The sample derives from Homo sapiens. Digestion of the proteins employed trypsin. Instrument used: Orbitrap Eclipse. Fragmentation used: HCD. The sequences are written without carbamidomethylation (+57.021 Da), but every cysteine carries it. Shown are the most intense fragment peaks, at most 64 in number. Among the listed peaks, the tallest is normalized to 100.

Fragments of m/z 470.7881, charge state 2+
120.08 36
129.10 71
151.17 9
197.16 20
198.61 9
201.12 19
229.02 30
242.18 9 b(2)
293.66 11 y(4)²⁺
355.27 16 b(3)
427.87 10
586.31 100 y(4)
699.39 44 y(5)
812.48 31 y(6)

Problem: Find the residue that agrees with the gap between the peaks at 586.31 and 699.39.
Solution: Observed difference: 113.08. Matching residue: leucine or isoleucine (L/I). Residue mass: 113.08.

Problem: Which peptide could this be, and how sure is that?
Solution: KLLPWQR (confidence 0.98)

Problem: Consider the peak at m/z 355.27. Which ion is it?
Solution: For m/z 355.27, the assignment is b(3): the first 3 residues (KLL), charge 1+.

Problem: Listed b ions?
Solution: b2 and b3.